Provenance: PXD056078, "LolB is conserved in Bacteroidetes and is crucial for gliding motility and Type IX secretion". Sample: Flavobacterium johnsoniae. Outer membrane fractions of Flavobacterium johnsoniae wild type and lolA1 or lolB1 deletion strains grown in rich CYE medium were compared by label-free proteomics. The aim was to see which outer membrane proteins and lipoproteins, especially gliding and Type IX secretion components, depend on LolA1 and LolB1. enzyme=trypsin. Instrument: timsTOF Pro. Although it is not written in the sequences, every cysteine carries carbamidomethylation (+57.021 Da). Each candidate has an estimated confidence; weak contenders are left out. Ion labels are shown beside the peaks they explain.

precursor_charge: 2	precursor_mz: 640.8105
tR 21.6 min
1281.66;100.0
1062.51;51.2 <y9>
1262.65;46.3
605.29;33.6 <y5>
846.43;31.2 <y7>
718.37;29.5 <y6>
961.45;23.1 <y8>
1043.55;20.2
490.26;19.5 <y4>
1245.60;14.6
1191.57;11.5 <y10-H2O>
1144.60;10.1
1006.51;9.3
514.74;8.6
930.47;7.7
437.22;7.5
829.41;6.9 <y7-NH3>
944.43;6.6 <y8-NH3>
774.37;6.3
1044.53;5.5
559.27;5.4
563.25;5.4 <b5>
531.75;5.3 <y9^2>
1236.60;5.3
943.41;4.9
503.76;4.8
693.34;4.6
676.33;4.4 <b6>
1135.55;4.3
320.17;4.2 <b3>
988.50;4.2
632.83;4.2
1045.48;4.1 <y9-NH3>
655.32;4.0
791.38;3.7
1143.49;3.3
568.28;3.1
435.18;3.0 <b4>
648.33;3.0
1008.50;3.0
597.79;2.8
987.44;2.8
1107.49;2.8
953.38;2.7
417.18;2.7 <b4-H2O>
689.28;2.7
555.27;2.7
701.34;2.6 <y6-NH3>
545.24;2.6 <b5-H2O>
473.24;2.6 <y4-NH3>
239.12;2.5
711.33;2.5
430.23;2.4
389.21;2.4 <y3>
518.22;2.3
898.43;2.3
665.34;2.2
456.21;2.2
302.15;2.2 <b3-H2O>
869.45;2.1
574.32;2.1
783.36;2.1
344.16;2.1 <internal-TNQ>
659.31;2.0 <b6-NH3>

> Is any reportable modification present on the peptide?
No modifications to list.

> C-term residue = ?
Lysine (K)

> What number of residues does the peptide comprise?
Peptide length = 11 residues.

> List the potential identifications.
AFTDQIDTNQK 0.99

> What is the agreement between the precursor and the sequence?
From the calculated m/z, 640.8095, an error of +1.6 ppm follows.

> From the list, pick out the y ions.
y3, y4, y5, y6, y7, y8 and y9.

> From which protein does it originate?
Outer membrane receptor proteins, mostly Fe transport (SAMN05444388_103133, A0A1M5KNR4), residues 47 to 57.